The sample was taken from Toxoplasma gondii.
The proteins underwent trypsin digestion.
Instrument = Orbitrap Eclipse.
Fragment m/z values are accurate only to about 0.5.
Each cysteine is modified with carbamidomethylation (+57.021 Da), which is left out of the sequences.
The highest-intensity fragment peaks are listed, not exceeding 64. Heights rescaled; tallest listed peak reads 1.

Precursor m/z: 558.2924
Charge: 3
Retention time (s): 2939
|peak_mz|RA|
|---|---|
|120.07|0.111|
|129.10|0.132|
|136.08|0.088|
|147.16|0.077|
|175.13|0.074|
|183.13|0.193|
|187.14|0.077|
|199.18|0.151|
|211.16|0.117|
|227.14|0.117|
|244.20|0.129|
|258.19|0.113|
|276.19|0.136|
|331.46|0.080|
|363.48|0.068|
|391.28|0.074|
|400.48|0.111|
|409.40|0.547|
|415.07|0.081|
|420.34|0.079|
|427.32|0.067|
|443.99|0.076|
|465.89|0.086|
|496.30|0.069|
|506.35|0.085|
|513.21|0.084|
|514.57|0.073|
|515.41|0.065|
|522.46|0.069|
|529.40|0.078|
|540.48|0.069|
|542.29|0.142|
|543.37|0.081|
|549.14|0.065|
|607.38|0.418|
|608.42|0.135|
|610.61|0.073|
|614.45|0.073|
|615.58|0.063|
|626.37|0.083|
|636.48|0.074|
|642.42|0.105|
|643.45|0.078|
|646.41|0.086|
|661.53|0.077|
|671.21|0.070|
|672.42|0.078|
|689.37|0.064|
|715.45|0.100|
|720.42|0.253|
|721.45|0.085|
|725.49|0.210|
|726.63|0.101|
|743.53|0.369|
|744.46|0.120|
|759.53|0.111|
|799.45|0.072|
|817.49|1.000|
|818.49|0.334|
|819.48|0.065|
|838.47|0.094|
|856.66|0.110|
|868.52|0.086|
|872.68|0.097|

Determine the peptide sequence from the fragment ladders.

The precursor at m/z 558.2924, charge 3+, has a neutral mass of 1671.855 Da.

y fragments, read from the C-terminus, starting with one water and one proton (19.018):
y1 147.16: +128.14 = K/Q
y2 276.19: +129.03 = E
y3 391.28: +115.09 = D
y4 506.35: +115.07 = D
y5 607.38: +101.03 = T
y6 720.42: +113.04 = L/I
y7 817.49: +97.07 = P
From the last y ion to the intact peptide (MH+): 855.37 = residues not identified by this step

Stepping through the b ions from the N-terminus, beginning from a proton (1.007):
b 642.42: +641.41 = residues not identified by this step
b 743.53: +101.11 = T
b 856.66: +113.13 = L/I

The steps fix [gap 641.41]TLPLTDDE(K/Q), where a mass stands for residues that they leave open. Any L could be I.

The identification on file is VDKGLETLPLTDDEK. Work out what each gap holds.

Gap 641.41 -> VDKGLE (641.338)
Total: 1671.857 Da calculated, 1671.855 Da from the precursor.

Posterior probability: 0.99
Fragment matches: 147.16 y1, 276.19 y2, 391.28 y3, 506.35 y4, 607.38 y5, 720.42 y6, 817.49 y7, 409.40 y7(2+), 465.89 y8(2+), 642.42 b6, 743.53 b7, 856.66 b8, 799.45 y7-18, 496.30 b5-17, 725.49 b7-18, 614.45 a6, 400.48 y7-18(2+) or b4, 608.42 y5+i, 721.45 y6+i, 726.63 b7-18+i, 744.46 b7+i, 818.49 y7+i